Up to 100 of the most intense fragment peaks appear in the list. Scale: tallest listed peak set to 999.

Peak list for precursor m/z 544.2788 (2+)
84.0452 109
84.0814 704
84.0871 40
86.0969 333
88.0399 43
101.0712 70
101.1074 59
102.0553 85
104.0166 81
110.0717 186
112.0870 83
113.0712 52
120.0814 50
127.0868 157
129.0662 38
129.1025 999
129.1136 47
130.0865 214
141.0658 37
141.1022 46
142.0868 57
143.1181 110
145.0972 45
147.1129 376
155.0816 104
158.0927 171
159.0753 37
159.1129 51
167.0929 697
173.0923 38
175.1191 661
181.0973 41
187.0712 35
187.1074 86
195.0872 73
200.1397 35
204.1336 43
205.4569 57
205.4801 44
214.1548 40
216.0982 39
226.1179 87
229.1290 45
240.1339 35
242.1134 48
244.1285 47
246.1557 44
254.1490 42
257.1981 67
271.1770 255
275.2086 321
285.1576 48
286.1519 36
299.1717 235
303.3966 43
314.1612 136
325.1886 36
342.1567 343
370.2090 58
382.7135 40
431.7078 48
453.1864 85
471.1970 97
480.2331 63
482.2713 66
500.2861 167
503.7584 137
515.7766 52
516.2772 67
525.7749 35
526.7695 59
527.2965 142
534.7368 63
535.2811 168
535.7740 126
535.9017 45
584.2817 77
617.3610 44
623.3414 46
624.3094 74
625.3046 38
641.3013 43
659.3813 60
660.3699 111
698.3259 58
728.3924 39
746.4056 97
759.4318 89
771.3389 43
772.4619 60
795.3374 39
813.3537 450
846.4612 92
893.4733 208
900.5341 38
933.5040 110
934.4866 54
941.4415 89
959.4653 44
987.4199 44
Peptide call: [Carbamidomethyl]-HFELGGDKK
Match probability: 90%
Not ruled out: none close
Chemical formula: C48H74N14O15 | Calculated mass: 1086.5458 Da | Share of listed intensity explained: 54% | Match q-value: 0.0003 | Precursor neutral mass: 1086.543 Da
Peak assignments: 84.05 [imm E-H2O]; 84.08 [imm K-NH3]; 86.10 [imm L/I]; 88.04 [imm D]; 101.11 [imm K]; 102.06 [imm E]; 110.07 [imm H]; 120.08 [imm F]; 129.10 [y1-H2O]; 130.09 [y1-NH3]; 147.11 [y1]; 167.09 [a1]; 195.09 [b1]; 244.13 [y5-NH3 2+]; 257.20 [y2-H2O]; 275.21 [y2]; 314.16 [a2]; 342.16 [b2]; 453.19 [b3-H2O]; 471.20 [b3]; 535.28 [parent-H2O 2+]; 584.28 [b4]; 617.36 [y6]; 641.30 [b5]; 698.33 [b6]; 728.39 [y7-H2O]; 746.41 [y7]; 795.34 [b7-H2O]; 813.35 [b7]; 893.47 [y8]; 941.44 [b8]

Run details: The sample was prepared from Homo sapiens. The protease used was trypsin. Fragment spectra were generated by HCD and measured on Q Exactive HF.